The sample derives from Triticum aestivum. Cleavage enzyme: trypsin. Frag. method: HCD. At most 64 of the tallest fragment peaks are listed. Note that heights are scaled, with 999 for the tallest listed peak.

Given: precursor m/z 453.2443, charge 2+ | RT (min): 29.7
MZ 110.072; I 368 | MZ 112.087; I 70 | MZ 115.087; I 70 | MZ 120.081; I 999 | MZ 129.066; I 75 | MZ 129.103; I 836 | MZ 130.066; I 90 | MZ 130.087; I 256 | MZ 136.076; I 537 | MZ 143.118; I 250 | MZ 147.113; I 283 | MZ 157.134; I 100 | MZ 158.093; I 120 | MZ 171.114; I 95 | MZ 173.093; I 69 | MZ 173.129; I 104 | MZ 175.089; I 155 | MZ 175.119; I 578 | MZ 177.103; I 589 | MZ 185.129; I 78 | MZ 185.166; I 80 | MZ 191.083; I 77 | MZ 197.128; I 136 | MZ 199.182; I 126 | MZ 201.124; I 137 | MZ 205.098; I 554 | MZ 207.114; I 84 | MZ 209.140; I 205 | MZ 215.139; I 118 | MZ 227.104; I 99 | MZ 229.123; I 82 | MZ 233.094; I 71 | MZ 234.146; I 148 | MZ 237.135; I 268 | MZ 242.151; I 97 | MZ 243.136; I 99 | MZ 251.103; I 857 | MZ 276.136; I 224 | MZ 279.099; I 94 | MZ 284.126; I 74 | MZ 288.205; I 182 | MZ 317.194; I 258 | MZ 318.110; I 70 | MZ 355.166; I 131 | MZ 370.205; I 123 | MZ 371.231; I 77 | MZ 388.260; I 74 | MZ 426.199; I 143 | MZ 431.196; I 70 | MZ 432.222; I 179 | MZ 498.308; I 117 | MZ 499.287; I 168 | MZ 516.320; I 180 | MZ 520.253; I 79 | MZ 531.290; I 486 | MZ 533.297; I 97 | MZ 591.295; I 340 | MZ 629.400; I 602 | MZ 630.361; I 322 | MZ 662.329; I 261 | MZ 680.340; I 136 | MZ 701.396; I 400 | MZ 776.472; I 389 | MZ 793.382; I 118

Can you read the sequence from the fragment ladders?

The precursor is at m/z 453.2443, its charge is 2+, and its neutral mass is 904.474 Da.

y ions read from the C-terminal end; the starting point is water plus a proton (19.018):
y1 175.119: +156.101 = R
y3 317.194: +142.075 = possibly A + A
y4 432.222: +115.028 = D
y5 531.290: +99.068 = V
y6 630.361: +99.071 = V
y7 701.396: +71.035 = A
From: last y ion; to: whole peptide (MH+); difference: 204.09 = a gap consistent with F + G

b ladder (N-terminus first), start = proton (1.007):
b2 205.098: +204.091 = a gap consistent with F + G
b3 276.136: +71.038 = A

Together the steps give <gap 204.091>AVVD<gap 142.075>R, with each open stretch written as its mass.

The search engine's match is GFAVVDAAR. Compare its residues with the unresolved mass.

GF weighs 204.090, for the gap of 204.091.
AA weighs 142.074, for the gap of 142.075.
Total: 904.477 Da calculated, 904.474 Da from the precursor.

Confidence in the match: 0.99
Ions assigned:
120.081,immonium F
177.103,a2
175.119,y1
205.098,b2
531.290,y5
701.396,y7
630.361,y6
317.194,y3
276.136,b3
432.222,y4
158.093,y1-NH3
112.087,immonium R-NH3